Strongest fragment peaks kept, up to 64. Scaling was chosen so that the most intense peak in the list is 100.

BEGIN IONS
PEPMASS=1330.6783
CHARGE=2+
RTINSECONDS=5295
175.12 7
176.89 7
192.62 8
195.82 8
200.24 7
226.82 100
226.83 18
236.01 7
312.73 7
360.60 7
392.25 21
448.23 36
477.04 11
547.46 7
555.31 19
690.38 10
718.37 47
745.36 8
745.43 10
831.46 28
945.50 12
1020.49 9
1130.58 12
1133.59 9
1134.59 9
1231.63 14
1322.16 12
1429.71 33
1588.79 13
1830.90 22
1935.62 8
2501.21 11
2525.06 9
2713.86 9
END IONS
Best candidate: (tmtpro)-SYYINQGTPAQLGGMLVDMAAR
Estimated confidence: very strong
Modified residues: a TMTpro tag on the N-terminus; Elemental formula: C110[13C]7H187N29[15N]2O35S2; Precursor mass error: -0.1 ppm; Explained intensity: 50%; Neutral mass: 2659.342 Da; Residues the ladder does not order: Q6-G7, P9-Q11, G13-D18, M19-A21
Fragment assignments: 175.12 -> y1+; 392.25 -> b1+; 448.23 -> y4+; 555.31 -> b2+; 690.38 -> a3+; 718.37 -> b3+; 831.46 -> b4+; 945.50 -> b5+; 1020.49 -> y10+; 1130.58 -> b7+; 1133.59 -> y11+; 1134.59 -> y11+ isotope; 1231.63 -> b8+; 1322.16 -> p-NH3++; 1429.71 -> y14+

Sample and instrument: The protease used was trypsin. Acquired on Orbitrap Fusion Lumos.